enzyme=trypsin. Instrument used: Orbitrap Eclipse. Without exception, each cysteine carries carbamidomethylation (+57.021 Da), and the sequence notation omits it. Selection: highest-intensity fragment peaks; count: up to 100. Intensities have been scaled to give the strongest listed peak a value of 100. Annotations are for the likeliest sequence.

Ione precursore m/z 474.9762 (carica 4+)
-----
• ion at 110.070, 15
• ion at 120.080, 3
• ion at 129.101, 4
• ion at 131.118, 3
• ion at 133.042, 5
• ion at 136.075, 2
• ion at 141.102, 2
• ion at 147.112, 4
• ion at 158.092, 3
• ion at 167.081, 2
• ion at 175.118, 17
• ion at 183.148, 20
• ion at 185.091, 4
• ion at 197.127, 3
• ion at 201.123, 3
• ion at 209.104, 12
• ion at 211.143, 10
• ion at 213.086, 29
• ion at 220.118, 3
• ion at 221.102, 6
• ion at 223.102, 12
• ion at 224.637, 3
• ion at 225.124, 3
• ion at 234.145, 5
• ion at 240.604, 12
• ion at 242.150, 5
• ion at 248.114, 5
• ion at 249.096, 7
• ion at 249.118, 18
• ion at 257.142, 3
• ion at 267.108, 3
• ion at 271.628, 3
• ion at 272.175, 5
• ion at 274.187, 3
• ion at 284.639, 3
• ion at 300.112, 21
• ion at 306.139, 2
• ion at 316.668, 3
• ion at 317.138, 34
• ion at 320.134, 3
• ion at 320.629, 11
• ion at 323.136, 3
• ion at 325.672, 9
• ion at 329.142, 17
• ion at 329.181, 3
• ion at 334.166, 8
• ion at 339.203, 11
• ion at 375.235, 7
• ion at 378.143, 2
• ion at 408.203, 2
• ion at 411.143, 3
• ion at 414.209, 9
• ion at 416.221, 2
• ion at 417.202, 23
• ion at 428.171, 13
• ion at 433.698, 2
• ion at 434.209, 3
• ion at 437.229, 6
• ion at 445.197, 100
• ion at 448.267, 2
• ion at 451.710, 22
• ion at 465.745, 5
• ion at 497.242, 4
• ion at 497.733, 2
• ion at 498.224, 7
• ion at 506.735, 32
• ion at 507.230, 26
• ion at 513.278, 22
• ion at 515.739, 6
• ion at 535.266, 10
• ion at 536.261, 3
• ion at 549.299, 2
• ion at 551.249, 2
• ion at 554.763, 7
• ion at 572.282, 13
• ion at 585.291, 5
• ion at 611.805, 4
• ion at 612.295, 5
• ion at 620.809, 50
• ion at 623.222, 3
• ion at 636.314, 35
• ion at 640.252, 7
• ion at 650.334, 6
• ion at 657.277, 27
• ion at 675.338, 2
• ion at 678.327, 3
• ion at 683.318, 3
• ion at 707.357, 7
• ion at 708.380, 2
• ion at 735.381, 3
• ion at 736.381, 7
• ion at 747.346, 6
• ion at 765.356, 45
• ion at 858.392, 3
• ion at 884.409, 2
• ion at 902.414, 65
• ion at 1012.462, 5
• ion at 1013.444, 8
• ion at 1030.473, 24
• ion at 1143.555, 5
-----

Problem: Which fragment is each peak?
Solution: 175.118 y1+, 274.187 y2+, 375.235 y3+, 535.266 y4+, 636.314 y5+, 765.356 y6+, 902.414 y7+, 451.710 y7++, 1030.473 y8+, 515.739 y8++, 1143.555 y9+, 572.282 y9++, 620.809 y10++, 414.209 y10+++, 678.327 y11++, 317.138 b2+, 445.197 b3+, 223.102 b3++, 271.628 b4++, 657.277 b5+, 329.142 b5++, 434.209 b7++, 158.092 y1-NH3+, 747.346 y6-H2O+, 884.409 y7-H2O+, 1012.462 y8-H2O+, 1013.444 y8-NH3+, 506.735 y8-H2O++, 507.230 y8-NH3++, 611.805 y10-H2O++, 612.295 y10-NH3++, 300.112 b2-NH3+, 428.171 b3-NH3+, 640.252 b5-NH3+, 320.134 b5-H2O++, 320.629 b5-NH3++, 133.042 a1+, 417.202 a3+, 183.148 internal PL-CO, 185.091 internal PD-CO, 201.123 internal TV, 211.143 internal PL, 213.086 internal PD, 242.150 internal LQ, 249.096 internal HE-H2O, 267.108 internal HE, 339.203 internal PLQ, 110.070 H immonium

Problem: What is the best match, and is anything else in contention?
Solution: CRQPDPLQHETCTVR (99%)

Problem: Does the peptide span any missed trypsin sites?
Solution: Number missed: 1, directly after R2.

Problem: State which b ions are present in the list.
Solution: b2, b3, b4, b5 and b7.

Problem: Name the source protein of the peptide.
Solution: SAG-related sequence SRS44 (SRS44, S8EZL1), residues 2090 to 2104.